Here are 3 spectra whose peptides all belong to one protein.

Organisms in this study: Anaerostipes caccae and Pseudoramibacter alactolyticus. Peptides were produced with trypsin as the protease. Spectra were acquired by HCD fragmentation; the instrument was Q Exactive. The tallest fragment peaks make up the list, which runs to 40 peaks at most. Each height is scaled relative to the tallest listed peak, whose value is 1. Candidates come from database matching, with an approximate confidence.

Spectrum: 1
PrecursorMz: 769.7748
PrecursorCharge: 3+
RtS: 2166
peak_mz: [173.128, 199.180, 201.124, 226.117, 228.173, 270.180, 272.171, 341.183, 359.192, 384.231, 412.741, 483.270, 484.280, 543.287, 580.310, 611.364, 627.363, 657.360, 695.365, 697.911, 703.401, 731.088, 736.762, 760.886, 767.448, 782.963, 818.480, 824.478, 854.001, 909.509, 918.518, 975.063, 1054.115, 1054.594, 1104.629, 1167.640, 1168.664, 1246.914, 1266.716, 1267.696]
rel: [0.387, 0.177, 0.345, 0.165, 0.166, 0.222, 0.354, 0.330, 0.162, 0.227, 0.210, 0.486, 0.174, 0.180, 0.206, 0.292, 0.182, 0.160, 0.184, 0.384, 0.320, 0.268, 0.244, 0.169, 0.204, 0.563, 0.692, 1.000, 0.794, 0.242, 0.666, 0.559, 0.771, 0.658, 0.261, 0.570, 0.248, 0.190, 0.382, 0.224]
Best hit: VTGTLEAAGLKVETIGGVKPNPR [confident, 99%]
Matched peaks: 173.128 (a2); 201.124 (b2); 228.173 (int. KV); 272.171 (y2); 341.183 (b4-H2O); 359.192 (b4); 384.231 (y7++); 412.741 (y8++); 483.270 (y4); 611.364 (y5); 697.911 (y13++); 767.448 (y7); 782.963 (y15++); 818.480 (y16++); 824.478 (y8); 854.001 (y17++); 909.509 (y18-H2O++); 918.518 (y18++); 975.063 (y19++); 1104.629 (y22++); 1167.640 (y11); 1266.716 (y12)

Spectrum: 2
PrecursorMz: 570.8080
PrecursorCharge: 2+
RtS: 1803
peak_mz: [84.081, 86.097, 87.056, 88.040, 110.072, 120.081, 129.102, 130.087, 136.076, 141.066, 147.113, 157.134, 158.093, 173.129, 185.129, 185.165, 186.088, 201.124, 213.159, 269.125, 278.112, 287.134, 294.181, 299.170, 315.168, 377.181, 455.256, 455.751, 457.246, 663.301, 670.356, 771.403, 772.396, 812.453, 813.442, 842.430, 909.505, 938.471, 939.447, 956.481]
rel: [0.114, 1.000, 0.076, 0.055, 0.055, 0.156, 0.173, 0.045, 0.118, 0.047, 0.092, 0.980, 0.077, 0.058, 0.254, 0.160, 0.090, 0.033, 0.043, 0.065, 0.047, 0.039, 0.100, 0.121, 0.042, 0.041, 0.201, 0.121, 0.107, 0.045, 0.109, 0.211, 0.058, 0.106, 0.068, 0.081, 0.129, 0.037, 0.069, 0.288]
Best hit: AINATVNYFK [confident, 99%]
Matched peaks: 84.081 (immonium K-NH3); 86.097 (immonium L/I); 87.056 (immonium N); 120.081 (immonium F); 129.102 (y1-H2O); 130.087 (y1-NH3); 136.076 (immonium Y); 147.113 (y1); 157.134 (a2); 158.093 (int. NA-CO); 173.129 (int. TV-CO); 185.129 (b2); 186.088 (int. NA); 201.124 (int. TV); 269.125 (int. NAT-H2O); 278.112 (int. NY); 287.134 (int. NAT); 294.181 (y2); 299.170 (b3); 315.168 (int. TVN); 377.181 (int. VNY); 457.246 (y3); 670.356 (y5); 771.403 (y6); 842.430 (y7); 938.471 (y8-H2O); 939.447 (y8-NH3); 956.481 (y8)

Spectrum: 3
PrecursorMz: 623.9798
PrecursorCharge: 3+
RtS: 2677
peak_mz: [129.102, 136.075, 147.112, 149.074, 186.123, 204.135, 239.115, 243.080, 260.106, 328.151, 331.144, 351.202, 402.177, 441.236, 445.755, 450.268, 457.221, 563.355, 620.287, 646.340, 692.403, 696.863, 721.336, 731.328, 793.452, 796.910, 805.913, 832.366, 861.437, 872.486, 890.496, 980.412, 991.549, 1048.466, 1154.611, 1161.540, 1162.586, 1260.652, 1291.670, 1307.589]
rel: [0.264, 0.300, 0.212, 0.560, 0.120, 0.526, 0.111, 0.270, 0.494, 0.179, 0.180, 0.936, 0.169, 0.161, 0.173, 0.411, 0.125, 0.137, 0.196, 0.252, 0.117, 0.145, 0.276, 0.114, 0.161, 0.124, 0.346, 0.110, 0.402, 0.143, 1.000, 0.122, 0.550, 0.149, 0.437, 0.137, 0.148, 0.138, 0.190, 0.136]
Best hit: MQAFTHYTPTEIVFGK [confident, 99%]
Matched peaks: 129.102 (y1-H2O); 136.075 (immonium Y); 147.112 (y1); 186.123 (y2-H2O); 204.135 (y2); 239.115 (int. TH); 243.080 (b2-NH3); 260.106 (b2); 328.151 (int. PTE); 331.144 (b3); 351.202 (y3); 402.177 (int. THY); 441.236 (int. PTEI); 445.755 (y8++); 450.268 (y4); 457.221 (int. AFTH); 563.355 (y5); 646.340 (y11++); 692.403 (y6); 696.863 (y12++); 793.452 (y7); 796.910 (y14-H2O++); 805.913 (y14++); 861.437 (y15-NH3++); 872.486 (y8-H2O); 890.496 (y8); 991.549 (y9); 1154.611 (y10); 1291.670 (y11); 1307.589 (b11)

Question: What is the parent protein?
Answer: Alcohol dehydrogenase, iron-dependent (ANACAC_01728, B0MDT5, Anaerostipes caccae).

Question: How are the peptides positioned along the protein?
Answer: MQAFTHYTPTEIVFGK (3-18), VTGTLEAAGLKVETIGGVKPNPR (54-76), AINATVNYFK (330-339).

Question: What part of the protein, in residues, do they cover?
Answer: They cover 49 of 396 residues (12%).